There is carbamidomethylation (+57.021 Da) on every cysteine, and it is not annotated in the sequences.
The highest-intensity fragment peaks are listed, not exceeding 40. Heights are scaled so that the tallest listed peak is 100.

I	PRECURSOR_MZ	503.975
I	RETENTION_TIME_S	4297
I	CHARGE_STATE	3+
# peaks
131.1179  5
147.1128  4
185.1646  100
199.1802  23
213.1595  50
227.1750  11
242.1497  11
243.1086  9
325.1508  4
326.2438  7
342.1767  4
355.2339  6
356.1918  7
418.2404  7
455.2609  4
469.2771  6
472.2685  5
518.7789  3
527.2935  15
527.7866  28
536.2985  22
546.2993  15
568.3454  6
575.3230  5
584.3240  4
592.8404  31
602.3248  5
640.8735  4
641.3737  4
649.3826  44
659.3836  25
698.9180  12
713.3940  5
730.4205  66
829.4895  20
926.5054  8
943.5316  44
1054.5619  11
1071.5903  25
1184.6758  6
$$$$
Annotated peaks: 147.1128 is y1 +K; 418.2404 is y3 +RD; 546.2993 is y4 +Q; 659.3836 is y5 +L; 730.4205 is y6 +A; 829.4895 is y7 +V; 943.5316 is y8 +N; 472.2685 is y8(2+); 1071.5903 is y9 +Q; 536.2985 is y9(2+); 1184.6758 is y10 +L; 592.8404 is y10(2+); 649.3826 is y11(2+) +L; 698.9180 is y12(2+) +V; 213.1595 is b2 +IV; 326.2438 is b3 +L; 641.3737 is y5-18; 713.3940 is y6-17; 926.5054 is y8-17; 1054.5619 is y9-17; 527.2935 is y9-18(2+); 527.7866 is y9-17(2+); 584.3240 is y10-17(2+); 640.8735 is y11-17(2+); 185.1646 is a2; 199.1802 is int(LL-28); 227.1750 is int(LL); 242.1497 is int(LQ); 243.1086 is int(QN); 342.1767 is int(QNV); 355.2339 is int(LLQ); 356.1918 is int(LQN); 455.2609 is int(LQNV); 469.2771 is int(LLQN)
Peptide matches: {"IVLLQNVALQRDK": "99%"}
PTMs: none
Elemental formula: C67H120N20O19
Matched intensity: 96%
Bond coverage: 11 of 12
Measured neutral mass: 1508.903 Da
Stretches of unproven order: R11-D12

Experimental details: The proteins were cleaved with trypsin. MS instrument: Orbitrap Exploris 480 | fragmentation: HCD.